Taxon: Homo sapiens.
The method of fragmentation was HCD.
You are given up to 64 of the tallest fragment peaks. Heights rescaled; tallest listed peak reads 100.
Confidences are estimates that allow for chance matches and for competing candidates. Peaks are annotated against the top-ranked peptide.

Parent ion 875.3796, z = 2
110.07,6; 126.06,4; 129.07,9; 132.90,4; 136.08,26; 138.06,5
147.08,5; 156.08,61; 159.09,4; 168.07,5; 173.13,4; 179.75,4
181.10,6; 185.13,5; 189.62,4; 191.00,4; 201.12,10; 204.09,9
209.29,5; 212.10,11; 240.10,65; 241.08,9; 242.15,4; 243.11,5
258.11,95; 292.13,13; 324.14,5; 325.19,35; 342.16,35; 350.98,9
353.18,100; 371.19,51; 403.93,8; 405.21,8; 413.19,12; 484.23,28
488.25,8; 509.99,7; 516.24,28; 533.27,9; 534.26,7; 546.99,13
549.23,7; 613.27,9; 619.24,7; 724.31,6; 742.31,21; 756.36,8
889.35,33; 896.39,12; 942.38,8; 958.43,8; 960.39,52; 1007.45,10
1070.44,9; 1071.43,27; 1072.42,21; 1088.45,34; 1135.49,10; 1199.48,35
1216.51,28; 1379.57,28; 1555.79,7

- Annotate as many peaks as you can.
  156.08 y1 +H
342.16 y2 +W
413.19 y3 +A
484.23 y4 +A
613.27 y5 +E
742.31 y6 +E
889.35 y7 +M[+15.9949]
960.39 y8 +A
1088.45 y9 +Q
1216.51 y10 +Q
1379.57 y11 +Y
258.11 b2 +EQ
371.19 b3 +L
534.26 b4 +Y
724.31 y6-H2O
896.39 y8-CH4SO
942.38 y8-H2O
1070.44 y9-H2O
1071.43 y9-NH3
1199.48 y10-NH3
240.10 b2-H2O
241.08 b2-NH3
353.18 b3-H2O
516.24 b4-H2O
242.15 internal QL
292.13 internal YQ
405.21 internal QLY
533.27 internal QLYQ
110.07 immonium H
136.08 immonium Y
159.09 immonium W

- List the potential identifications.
  EQLYQQAM[+15.9949]EEAAWH (very strong, 99%)

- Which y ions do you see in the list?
  y1, y2, y3, y4, y5, y6, y7, y8, y9, y10 and y11.

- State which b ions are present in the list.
  b2, b3 and b4.

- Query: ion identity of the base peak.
  Ion b3-H2O is the peak at m/z 353.18: the first 3 residues (EQL), charge 1+ after loss of water.